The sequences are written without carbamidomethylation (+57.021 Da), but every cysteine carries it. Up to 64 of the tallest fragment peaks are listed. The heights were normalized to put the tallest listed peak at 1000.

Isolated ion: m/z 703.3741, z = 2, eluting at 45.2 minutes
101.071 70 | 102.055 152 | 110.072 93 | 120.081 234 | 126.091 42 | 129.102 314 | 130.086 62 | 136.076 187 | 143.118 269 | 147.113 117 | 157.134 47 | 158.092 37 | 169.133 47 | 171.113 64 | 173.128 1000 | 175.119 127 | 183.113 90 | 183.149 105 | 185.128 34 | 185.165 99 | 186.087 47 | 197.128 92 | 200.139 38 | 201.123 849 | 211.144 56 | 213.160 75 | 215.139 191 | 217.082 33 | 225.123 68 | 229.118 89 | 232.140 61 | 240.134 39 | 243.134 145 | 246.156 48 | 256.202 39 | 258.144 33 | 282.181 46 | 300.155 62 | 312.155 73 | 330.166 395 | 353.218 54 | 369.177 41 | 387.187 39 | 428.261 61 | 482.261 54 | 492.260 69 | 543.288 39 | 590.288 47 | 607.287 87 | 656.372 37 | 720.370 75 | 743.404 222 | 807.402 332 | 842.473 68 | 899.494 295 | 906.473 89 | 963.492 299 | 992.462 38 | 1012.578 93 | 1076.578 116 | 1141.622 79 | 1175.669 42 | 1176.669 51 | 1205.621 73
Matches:
1. SIQ[+0.9840]LGVSIDM[+15.9949]LGR 99%
Theoretical neutral mass: 1404.7283 Da
Precursor mass error: +3.8 ppm
Intensity explained: 69%
Source protein: V-type ATP synthase beta chain (atpB, F4LR49)
Position in protein: 76-88
Peak annotations:
101.071 70 (?) | 102.055 152 (?) | 110.072 93 (?) | 120.081 234 (?) | 126.091 42 (?) | 129.102 314 (?) | 130.086 62 (?) | 136.076 187 (?) | 143.118 269 (int(LG-CO)) | 147.113 117 (?) | 157.134 47 (?) | 158.092 37 (y1-NH3) | 169.133 47 (?) | 171.113 64 (int(LG)) | 173.128 1000 (a2) | 175.119 127 (y1) | 183.113 90 (b2-H2O) | 183.149 105 (?) | 185.128 34 (?) | 185.165 99 (?) | 186.087 47 (?) | 197.128 92 (?) | 200.139 38 (?) | 201.123 849 (b2) | 211.144 56 (?) | 213.160 75 (?) | 215.139 191 (int(IQ[+0.9840]-CO)) | 217.082 33 (?) | 225.123 68 (?) | 229.118 89 (int(ID)) | 232.140 61 (y2) | 240.134 39 (?) | 243.134 145 (int(IQ[+0.9840])) | 246.156 48 (?) | 256.202 39 (?) | 258.144 33 (?) | 282.181 46 (?) | 300.155 62 (int(Q[+0.9840]LG)) | 312.155 73 (b3-H2O) | 330.166 395 (b3) | 353.218 54 (?) | 369.177 41 (?) | 387.187 39 (?) | 428.261 61 (y4-CH4SO) | 482.261 54 (b5-H2O) | 492.260 69 (y4) | 543.288 39 (y5-CH4SO) | 590.288 47 (?) | 607.287 87 (y5) | 656.372 37 (y6-CH4SO) | 720.370 75 (y6) | 743.404 222 (y7-CH4SO) | 807.402 332 (y7) | 842.473 68 (y8-CH4SO) | 899.494 295 (y9-CH4SO) | 906.473 89 (y8) | 963.492 299 (y9) | 992.462 38 (?) | 1012.578 93 (y10-CH4SO) | 1076.578 116 (y10) | 1141.622 79 (y11-CH4SO) | 1175.669 42 (?) | 1176.669 51 (?) | 1205.621 73 (y11)

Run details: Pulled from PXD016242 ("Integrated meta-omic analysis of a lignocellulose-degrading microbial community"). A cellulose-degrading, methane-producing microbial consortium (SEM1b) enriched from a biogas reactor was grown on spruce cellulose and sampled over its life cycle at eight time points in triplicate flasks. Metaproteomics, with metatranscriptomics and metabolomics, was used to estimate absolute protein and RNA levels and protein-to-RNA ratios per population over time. Experimental condition: organism: SEM1b microbial consortium (Ruminiclostridium thermocellum, Coprothermobacter proteolyticus, Methanothermobacter thermautotrophicus and others); material: cells from culture; medium: spruce cellulose medium; time: 23 h. The proteins were cleaved with trypsin. The spectra come from Q Exactive, and fragmentation was by HCD.